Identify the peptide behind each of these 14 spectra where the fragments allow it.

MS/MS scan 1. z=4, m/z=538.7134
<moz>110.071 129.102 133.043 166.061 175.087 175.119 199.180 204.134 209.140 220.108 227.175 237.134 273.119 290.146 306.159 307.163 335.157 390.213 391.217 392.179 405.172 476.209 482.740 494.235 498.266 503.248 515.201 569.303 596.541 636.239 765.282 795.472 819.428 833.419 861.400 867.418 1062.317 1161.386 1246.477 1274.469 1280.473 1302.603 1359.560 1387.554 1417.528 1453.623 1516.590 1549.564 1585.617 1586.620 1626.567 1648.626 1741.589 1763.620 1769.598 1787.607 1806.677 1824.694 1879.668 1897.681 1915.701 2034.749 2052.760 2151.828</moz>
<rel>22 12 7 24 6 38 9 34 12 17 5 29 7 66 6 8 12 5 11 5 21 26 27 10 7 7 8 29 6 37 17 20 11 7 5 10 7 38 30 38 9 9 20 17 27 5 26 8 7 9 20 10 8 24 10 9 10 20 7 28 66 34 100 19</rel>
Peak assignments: 175.119 = y1+ +R, 290.146 = y2+ +D, 405.172 = y3+ +D, 476.209 = y4+ +A, 636.239 = y5+ +C[Carbamidomethyl], 765.282 = y6+ +E, 1787.607 = y14+, 596.541 = y14+++, 1915.701 = y15+ +K, 2052.760 = y16+ +H, 237.134 = b2+ +VH, 1161.386 = b9+, 1274.469 = b10+ +L, 1387.554 = b11+ +L, 1516.590 = b12+ +E, 273.119 = y2-NH3+, 1769.598 = y14-H2O+, 1897.681 = y15-H2O+, 2034.749 = y16-H2O+, 209.140 = a2+, 1246.477 = a10+, 1359.560 = a11+, 2151.828 = precursor+, 199.180 = int(LL-CO), 227.175 = int(LL), 110.071 = imm(H), 133.043 = imm(C(cam))
Peptide call: VHKEC[Carbamidomethyl]C[Carbamidomethyl]HGDLLEC[Carbamidomethyl]ADDR plus a calcium ion in place of two protons (+37.947 Da), site not determined [probable, 90%]
Protein: Albumin (ALB, P02769)
Protein's organism: Bos taurus

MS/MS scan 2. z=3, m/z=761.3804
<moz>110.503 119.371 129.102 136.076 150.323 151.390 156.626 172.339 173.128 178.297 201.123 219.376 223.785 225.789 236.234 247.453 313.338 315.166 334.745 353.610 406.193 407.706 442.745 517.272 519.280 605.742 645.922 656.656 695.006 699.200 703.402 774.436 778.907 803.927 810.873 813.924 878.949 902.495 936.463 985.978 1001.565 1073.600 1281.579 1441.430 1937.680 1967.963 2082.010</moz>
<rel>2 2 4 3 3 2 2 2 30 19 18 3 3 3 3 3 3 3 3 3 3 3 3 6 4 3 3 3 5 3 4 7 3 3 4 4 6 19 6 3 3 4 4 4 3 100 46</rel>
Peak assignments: 406.193 = y4+, 519.280 = y5+ +L, 703.402 = y7+ +AI, 774.436 = y8+ +A, 902.495 = y9+ +Q, 1001.565 = y10+ +V, 1967.963 = y20+, 2082.010 = y21+ +N, 201.123 = b2+ +SI, 315.166 = b3+ +N, 1281.579 = b13+, 129.102 = y1-H2O+, 442.745 = y9-H2O++, 173.128 = a2+, 136.076 = imm(Y)
Peptide call: SINPDEAVAYGAAVQAAILSGDK with a sodium ion in place of a proton (+21.982 Da); the site is not settled [possible, 40%] / something unlisted [possible, 60%]

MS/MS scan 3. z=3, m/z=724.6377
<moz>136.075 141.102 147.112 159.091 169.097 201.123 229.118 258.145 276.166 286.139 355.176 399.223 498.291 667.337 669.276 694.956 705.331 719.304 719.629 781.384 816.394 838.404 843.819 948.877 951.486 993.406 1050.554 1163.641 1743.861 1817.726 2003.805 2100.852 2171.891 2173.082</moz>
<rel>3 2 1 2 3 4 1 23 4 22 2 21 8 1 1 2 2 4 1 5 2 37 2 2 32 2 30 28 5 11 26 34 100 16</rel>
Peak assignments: -
Peptide call: unassigned

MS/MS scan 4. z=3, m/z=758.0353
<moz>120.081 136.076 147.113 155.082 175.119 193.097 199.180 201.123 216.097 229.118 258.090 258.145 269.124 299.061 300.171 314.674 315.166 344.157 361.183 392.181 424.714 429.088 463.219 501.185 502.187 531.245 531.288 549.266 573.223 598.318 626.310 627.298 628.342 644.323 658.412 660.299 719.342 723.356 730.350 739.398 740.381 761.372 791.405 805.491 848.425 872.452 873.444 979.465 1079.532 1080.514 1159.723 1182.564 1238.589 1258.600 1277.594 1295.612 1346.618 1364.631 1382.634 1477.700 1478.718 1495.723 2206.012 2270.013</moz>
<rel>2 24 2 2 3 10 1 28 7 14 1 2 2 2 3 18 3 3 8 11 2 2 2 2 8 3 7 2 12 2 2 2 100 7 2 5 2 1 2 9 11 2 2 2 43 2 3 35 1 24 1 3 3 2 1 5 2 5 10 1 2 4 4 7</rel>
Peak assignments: -
Peptide call: no reliable match

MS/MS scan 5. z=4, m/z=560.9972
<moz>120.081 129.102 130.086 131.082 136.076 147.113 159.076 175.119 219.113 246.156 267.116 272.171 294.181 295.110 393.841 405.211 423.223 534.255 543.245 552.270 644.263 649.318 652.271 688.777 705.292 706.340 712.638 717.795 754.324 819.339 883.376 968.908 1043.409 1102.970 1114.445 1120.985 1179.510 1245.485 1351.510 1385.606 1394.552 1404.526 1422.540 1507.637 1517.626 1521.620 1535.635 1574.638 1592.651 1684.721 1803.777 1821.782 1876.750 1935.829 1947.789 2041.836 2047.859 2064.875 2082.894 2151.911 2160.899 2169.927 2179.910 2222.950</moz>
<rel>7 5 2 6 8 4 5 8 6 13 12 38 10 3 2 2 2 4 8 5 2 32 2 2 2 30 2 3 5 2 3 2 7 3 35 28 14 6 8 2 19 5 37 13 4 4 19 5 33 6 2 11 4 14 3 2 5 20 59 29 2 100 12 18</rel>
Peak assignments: -
Peptide call: no reliable match

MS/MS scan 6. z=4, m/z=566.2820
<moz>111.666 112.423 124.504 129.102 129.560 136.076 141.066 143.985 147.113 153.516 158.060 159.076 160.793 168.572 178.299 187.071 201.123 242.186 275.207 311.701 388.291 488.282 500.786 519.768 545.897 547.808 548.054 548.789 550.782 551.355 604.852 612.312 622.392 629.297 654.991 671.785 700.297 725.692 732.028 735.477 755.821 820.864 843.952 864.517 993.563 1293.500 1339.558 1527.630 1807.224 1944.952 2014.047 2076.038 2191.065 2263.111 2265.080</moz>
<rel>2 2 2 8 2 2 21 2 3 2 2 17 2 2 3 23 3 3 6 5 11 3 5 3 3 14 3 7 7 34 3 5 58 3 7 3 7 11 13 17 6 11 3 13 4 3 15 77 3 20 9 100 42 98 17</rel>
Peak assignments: 147.113 = y1+ +K, 275.207 = y2+ +K, 388.291 = y3+ +L, 551.355 = y4+ +Y, 622.392 = y5+ +A, 311.701 = y5++, 735.477 = y6+ +L, 864.517 = y7+ +E, 993.563 = y8+ +E, 547.808 = y9++ +T, 654.991 = y16+++, 2076.038 = y17+ +L, 519.768 = y17++++, 2191.065 = y18+ +D, 187.071 = b2+ +AD, 1527.630 = b13+, 129.102 = y1-H2O+, 488.282 = y8-H2O++, 1944.952 = y16-H2O+, 159.076 = a2+, 201.123 = int(SL), 242.186 = int(LK), 136.076 = imm(Y)
Peptide call: ADLEMQIESLTEELAYLKK and a potassium ion in place of a proton (+37.956 Da), position not fixed by the fragments [probable, 90%]
Protein: Keratin, type I cytoskeletal 10 (KRT10, P13645)
Protein's organism: Homo sapiens

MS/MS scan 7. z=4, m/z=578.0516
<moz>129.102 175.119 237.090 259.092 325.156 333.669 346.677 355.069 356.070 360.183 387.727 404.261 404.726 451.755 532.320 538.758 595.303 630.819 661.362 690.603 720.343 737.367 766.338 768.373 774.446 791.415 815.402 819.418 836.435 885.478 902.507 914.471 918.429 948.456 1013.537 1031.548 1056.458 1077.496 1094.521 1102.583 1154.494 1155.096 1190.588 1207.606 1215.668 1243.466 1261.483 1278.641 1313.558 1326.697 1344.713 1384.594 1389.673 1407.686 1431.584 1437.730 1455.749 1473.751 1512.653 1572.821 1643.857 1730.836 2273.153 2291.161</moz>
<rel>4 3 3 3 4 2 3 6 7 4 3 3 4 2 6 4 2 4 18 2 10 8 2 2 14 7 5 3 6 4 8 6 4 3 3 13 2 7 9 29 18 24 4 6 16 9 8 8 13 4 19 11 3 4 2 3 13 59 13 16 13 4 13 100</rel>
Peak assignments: 175.119 = y1+ +R, 404.261 = y3+ +TK, 532.320 = y4+ +Q, 661.362 = y5+ +E, 774.446 = y6+ +L, 387.727 = y6++, 902.507 = y7+ +Q, 451.755 = y7++, 1031.548 = y8+ +E, 1102.583 = y9+ +A, 1215.668 = y10+ +L, 1344.713 = y11+ +E, 1473.751 = y12+ +E, 1572.821 = y13+ +V, 1643.857 = y14+ +A, 333.669 = b5++, 737.367 = b6+ +A, 836.435 = b7+ +V, 1094.521 = b9+ +EE, 1207.606 = b10+ +L, 1278.641 = b11+ +A, 1407.686 = b12+ +E, 768.373 = b13++ +Q, 885.478 = y7-NH3+, 1013.537 = y8-H2O+, 1326.697 = y11-H2O+, 1455.749 = y12-H2O+, 325.156 = b5-NH3++, 720.343 = b6-NH3+, 360.183 = b6-H2O++, 948.456 = b8-NH3+, 1077.496 = b9-NH3+, 538.758 = b9-H2O++, 1190.588 = b10-NH3+, 595.303 = b10-H2O++, 630.819 = b11-H2O++, 1389.673 = b12-H2O+, 1155.096 = precursor++, 259.092 = int(EE)
Peptide call: [Carbamidomethyl]-QKHSQAVEELAEQLEQTKR [possible, 55%] / QKH[Carbamidomethyl]SQAVEELAEQLEQTKR [unlikely, 15%] / QK[Carbamidomethyl]HSQAVEELAEQLEQTKR [unlikely, 5%] / something unlisted [unlikely, 25%]
Too few site-determining ions to place the modification firmly.

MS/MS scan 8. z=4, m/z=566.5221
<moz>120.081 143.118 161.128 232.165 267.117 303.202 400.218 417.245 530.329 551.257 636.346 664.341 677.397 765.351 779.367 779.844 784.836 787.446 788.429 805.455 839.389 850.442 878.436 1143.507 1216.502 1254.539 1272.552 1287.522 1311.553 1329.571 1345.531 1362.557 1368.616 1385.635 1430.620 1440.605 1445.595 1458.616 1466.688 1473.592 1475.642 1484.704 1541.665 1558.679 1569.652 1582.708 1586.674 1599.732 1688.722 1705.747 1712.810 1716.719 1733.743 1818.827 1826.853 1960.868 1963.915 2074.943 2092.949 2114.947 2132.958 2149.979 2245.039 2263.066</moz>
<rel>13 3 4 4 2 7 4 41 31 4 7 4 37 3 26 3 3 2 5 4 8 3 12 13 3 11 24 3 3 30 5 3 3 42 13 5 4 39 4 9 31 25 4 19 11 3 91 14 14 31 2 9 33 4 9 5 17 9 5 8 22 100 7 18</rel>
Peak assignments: -
Peptide call: no reliable match

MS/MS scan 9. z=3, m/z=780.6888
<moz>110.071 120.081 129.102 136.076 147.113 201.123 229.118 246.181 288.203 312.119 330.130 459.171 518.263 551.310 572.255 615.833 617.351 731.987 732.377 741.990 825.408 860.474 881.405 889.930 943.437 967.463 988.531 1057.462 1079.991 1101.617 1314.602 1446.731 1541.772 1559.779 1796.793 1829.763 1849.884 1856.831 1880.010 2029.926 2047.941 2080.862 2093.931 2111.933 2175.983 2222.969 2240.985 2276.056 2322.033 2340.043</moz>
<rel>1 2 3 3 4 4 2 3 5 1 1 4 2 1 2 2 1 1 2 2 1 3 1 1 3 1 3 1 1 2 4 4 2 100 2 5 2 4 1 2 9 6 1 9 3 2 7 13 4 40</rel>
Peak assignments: 147.113 = y1+ +K, 825.408 = y14++, 889.930 = y15++ +E, 1849.884 = y16+ +A, 2111.933 = y18+ +DM[Oxidation], 2240.985 = y19+ +E, 229.118 = b2+ +VE, 1829.763 = b16+, 2080.862 = b18+ +HN, 129.102 = y1-H2O+, 881.405 = y15-NH3++, 2047.941 = y18-CH4SO+, 2093.931 = y18-H2O+, 2222.969 = y19-H2O+, 201.123 = a2+, 2340.043 = precursor+, 110.071 = imm(H)
Peptide call: VEDM[Oxidation]AELTC[Carbamidomethyl]LNEASVLHNLK + a calcium ion in place of two protons (+37.947 Da) (site open) [possible, 40%] / something unlisted [possible, 60%]

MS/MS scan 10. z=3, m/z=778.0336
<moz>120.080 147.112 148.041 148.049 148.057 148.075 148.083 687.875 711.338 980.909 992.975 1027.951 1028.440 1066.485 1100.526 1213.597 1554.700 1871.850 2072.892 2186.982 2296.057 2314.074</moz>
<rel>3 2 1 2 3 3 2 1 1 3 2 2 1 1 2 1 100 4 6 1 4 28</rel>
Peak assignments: 147.112 = y1+ +K, 687.875 = y13++, 1871.850 = y17+, 992.975 = y18++ +L, 711.338 = y19+++ +F, 2072.892 = b19+, 1027.951 = b19-H2O++, 1028.440 = b19-NH3++, 120.080 = imm(F)
Peptide call: EAFLNTEDKGDSLDSVEALIK + a calcium ion in place of two protons (+37.947 Da) (site open) [possible, 40%] / something unlisted [possible, 60%]

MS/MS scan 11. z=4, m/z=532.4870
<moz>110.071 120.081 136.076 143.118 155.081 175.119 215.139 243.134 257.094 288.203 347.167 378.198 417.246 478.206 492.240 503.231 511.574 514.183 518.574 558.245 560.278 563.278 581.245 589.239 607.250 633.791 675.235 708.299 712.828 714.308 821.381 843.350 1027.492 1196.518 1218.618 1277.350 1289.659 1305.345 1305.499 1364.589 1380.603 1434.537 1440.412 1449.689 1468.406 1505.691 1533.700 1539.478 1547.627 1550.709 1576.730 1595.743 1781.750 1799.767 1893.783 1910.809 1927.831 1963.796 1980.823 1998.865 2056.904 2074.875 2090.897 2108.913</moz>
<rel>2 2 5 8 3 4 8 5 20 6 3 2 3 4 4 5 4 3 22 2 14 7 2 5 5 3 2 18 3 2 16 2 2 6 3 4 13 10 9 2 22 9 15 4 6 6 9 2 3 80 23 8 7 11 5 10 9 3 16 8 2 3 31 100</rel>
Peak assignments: 378.198 = y4+, 492.240 = y5+ +N, 563.278 = y6+ +A, 843.350 = y8+ +E[Cation:Ca]I, 1799.767 = y16+, 1927.831 = y17+ +Q, 1998.865 = y18+ +A, 1980.823 = b18+, 1781.750 = y16-H2O+, 1910.809 = y17-NH3+, 633.791 = b11-H2O++, 1434.537 = b12-NH3+, 1547.627 = b13-NH3+, 1963.796 = b18-NH3+
Peptide call: QAQQERDELADEIANSSGK, carrying a calcium ion in place of two protons (+37.947 Da) at an undetermined site [possible, 40%] / something unlisted [possible, 60%]

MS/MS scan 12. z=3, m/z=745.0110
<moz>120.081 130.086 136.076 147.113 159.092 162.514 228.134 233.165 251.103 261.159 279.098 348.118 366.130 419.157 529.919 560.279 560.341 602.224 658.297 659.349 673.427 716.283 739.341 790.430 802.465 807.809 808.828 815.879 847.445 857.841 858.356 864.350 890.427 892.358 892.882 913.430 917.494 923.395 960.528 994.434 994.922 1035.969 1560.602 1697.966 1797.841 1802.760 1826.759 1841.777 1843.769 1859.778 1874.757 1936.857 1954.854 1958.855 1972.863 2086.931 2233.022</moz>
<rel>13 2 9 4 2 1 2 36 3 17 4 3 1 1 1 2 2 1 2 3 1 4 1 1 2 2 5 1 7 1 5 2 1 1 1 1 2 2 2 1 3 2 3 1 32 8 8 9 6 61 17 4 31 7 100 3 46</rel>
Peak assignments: 147.113 = y1+ +K, 560.341 = y5+, 673.427 = y6+ +I, 802.465 = y7+ +E, 917.494 = y8+ +D, 808.828 = y14++, 1802.760 = y16+ +SV, 1859.778 = y17+ +G, 1972.863 = y18+ +I, 658.297 = y18+++, 261.159 = b2+ +FI, 1560.602 = b14+, 1874.757 = b17+ +ISN, 130.086 = y1-NH3+, 892.882 = y16-H2O++, 1841.777 = y17-H2O+, 1954.854 = y18-H2O+, 233.165 = a2+, 739.341 = precursor-NH3+++, 2233.022 = precursor+, 228.134 = int(NL), 120.081 = imm(F)
Peptide call: FIIGSVSEDNSEDEISNLVK with a calcium ion in place of two protons (+37.947 Da) (unlocalised) [probable, 90%]
Protein: Acetyl-CoA carboxylase 1 (ACACA, Q13085)
Protein's organism: Homo sapiens

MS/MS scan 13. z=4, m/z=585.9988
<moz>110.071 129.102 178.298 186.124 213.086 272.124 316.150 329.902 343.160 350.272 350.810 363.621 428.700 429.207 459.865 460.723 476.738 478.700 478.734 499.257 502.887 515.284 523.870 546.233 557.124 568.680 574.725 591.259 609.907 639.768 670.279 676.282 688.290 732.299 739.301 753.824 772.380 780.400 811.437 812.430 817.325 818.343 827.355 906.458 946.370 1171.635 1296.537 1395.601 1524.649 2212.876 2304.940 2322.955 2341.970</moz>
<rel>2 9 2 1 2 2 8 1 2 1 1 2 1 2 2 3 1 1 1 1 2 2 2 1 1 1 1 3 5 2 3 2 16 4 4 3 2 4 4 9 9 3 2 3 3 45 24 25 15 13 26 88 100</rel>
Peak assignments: 316.150 = y3+ +PAE, 515.284 = y5+ +AK, 772.380 = y8+ +GAE, 591.259 = y12++, 1296.537 = y13+ +D, 1395.601 = y14+ +V, 1524.649 = y15+ +E, 827.355 = y16++ +E, 2212.876 = y23+, 186.124 = b2+ +KG, 429.207 = b5+ +AGD, 688.290 = b8+ +GSD, 817.325 = b9+ +E, 946.370 = b10+ +E, 523.870 = b16+++, 639.768 = y13-H2O++, 753.824 = y15-H2O++, 818.343 = y16-H2O++, 670.279 = b8-H2O+, 272.124 = int(VDG)
Peptide call: KGAGDGSDEEVDGKADGAEAKPAE with a calcium ion in place of two protons (+37.947 Da); the site is not settled [possible, 40%] / something unlisted [possible, 60%]

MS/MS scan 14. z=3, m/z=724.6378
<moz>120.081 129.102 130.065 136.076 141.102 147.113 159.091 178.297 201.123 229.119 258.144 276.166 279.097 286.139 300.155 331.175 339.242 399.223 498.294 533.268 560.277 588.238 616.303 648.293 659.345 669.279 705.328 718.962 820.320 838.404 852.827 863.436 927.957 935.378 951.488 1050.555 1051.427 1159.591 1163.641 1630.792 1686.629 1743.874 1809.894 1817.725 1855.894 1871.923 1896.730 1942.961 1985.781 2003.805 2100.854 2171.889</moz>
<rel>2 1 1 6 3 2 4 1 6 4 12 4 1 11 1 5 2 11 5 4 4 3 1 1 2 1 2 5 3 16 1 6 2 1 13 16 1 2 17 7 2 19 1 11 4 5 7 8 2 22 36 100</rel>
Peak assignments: 276.166 = y2+ +TR, 533.268 = y4+ +QE, 648.293 = y5+ +D, 852.827 = y13++, 1817.725 = y14+ +I, 2003.805 = y15+ +W, 2100.854 = y16+ +P, 1896.730 = b15+, 1686.629 = y13-H2O+, 1985.781 = y15-H2O+, 141.102 = a2+, 718.962 = precursor-NH3+++, 2171.889 = precursor+, 136.076 = imm(Y), 159.091 = imm(W)
Peptide call: APWIEQEGPEYWDQETR with a calcium ion in place of two protons (+37.947 Da) (unlocalised) [possible, 40%] / something unlisted [possible, 60%]

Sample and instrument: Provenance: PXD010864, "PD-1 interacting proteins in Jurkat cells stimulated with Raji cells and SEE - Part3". Material from Homo sapiens was analysed. Affinity purification-mass spectrometry of Twin-Strep-tagged PD-1 expressed in Jurkat T cells to define the PD-1 interactome after contact with Raji B cells, with or without PD-L1 and the superantigen SEE. Cells were lysed before or 2 and 5 min after contact, with untagged PD-1 Jurkat cells as specificity controls, in three biological replicates. The runs here are peak lists from data-dependent runs used for spectral library building. The proteins underwent trypsin digestion. These spectra were measured on Orbitrap Fusion Lumos. Where isotope peaks gave a fragment's charge, it was converted to its singly charged m/z.